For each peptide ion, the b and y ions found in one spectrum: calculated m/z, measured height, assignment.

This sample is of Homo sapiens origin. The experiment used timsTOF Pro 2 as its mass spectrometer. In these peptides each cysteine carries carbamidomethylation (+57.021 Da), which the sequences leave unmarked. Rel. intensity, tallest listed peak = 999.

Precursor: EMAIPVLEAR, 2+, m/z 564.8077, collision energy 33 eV
246.16	589	y2
261.09	374	b2
332.13	415	b3
445.21	343	b4
488.28	261	y4
587.35	261	y5
684.40	999	y6
797.49	359	y7
868.53	927	y8
999.57	118	y9

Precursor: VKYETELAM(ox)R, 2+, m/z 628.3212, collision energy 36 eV
228.17	352	b2
391.23	436	b3
393.19	255	y3
506.28	400	y4
520.28	431	b4
635.32	682	y5
736.37	405	y6
865.41	999	y7
1028.47	744	y8
1081.52	154	b9

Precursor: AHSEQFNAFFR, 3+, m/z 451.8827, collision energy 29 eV
209.10	738	b2
296.14	343	b3
322.19	559	y2
425.18	462	b4
443.20	455	b8++
469.26	738	y3
540.29	320	y4
553.24	320	b5
573.27	403	y9++
654.34	477	y5
700.30	999	b6
801.40	343	y6
814.35	388	b7

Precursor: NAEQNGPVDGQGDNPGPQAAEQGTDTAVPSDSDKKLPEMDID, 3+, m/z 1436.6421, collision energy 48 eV
719.29	227	y6
795.37	999	y14++
810.37	409	b8
982.42	381	b10
1131.53	963	y21++
1290.62	672	y11
1571.21	509	y30++